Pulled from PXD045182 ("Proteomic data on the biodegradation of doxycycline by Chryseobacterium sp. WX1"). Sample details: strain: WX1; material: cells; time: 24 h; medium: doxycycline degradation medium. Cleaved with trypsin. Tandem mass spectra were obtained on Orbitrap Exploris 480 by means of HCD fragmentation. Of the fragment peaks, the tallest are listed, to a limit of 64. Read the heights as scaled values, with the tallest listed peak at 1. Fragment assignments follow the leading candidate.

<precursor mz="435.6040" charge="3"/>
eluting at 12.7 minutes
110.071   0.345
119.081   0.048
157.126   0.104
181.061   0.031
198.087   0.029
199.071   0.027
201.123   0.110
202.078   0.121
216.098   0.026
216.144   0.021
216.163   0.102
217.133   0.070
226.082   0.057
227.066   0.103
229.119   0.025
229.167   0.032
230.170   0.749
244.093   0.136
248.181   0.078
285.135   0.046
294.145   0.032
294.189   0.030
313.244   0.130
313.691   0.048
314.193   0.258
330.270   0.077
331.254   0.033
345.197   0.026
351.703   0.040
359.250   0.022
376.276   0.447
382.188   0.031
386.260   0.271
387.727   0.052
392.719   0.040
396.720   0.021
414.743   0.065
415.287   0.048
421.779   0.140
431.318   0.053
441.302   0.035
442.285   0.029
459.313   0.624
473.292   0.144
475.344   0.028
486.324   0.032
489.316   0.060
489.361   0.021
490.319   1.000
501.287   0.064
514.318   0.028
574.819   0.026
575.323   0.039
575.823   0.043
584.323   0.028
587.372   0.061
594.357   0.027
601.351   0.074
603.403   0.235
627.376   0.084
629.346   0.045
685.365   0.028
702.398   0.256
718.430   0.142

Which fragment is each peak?
y1 +K[TMT6plex] at 376.276, y2 +N at 490.319, y3 +L at 603.403, y4 +D at 718.430, b2 +TK[TMT6plex] at 459.313, b3 +Q at 587.372, b3^2 at 294.189, b4 +D at 702.398, b4^2 at 351.703, y1-NH3 at 359.250, y2-NH3 at 473.292, y5-H2O^2 at 414.743, b2-H2O at 441.302, b2-NH3 at 442.285, b4-NH3 at 685.365, a2 at 431.318, internal-DL-CO at 201.123, internal-QD-CO at 216.098, internal-DL at 229.119, internal-QD at 244.093, internal-K[TMT6plex]Q at 486.324, internal-K[TMT6plex]QD at 601.351, tag ion at 230.170

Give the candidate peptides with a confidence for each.
TK[TMT6plex]QDLNK[TMT6plex]
Confidence: probable, 95%

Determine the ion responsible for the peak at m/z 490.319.
Identity of m/z 490.319: y2 - the last 2 residues (NK), charge 1+.

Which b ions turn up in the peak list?
b2, b3 and b4.

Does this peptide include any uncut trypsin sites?
n = 1; after K2.